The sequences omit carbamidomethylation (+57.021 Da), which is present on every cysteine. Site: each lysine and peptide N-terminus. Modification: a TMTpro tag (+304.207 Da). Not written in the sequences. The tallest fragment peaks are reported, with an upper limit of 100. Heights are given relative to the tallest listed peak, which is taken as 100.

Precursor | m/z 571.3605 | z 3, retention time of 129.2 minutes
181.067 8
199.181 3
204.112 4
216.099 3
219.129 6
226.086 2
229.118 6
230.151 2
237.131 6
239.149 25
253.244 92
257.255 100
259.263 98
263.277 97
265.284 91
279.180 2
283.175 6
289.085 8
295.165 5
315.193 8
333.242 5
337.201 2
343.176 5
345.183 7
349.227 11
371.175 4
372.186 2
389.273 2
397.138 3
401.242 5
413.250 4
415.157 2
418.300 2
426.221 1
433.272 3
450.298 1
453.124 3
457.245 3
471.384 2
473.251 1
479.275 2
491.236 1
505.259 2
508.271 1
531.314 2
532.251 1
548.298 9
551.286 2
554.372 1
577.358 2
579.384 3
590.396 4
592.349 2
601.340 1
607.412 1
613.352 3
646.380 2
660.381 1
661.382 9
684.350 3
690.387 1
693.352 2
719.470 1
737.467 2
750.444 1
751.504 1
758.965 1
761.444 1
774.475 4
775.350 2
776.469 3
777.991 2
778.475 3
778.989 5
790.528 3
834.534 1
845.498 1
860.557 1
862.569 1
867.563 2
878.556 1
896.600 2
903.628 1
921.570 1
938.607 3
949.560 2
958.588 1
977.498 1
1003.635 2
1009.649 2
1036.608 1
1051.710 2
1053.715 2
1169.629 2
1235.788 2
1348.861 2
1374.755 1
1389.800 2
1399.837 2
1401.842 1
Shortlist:
  QDILAIFKR | 0.90
Modifications: only the fixed ones | Calculated mass: 1711.0642 Da | Mass error: -2.6 ppm | Matched intensity: 6% | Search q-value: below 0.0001 | Residues whose order the peaks leave open: K8-R9
Ions assigned: 607.412: y2 +KR; 867.563: y4 +IF; 938.607: y5 +A; 1051.710: y6 +L; 433.272: b1 +Q; 548.298: b2 +D; 661.382: b3 +I; 774.475: b4 +L; 845.498: b5 +A; 958.588: b6 +I; 590.396: y2-NH3; 737.467: y3-NH3; 921.570: y5-NH3

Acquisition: Sample origin: Cricetulus griseus. The sample: run type: fraction series; strain: CHO-K1 GS; material: cells; extract: tryptic peptides, high pH reversed-phase fraction; fraction: fraction 4. The proteins underwent trypsin digestion. The peptides were measured on timsTOF Pro.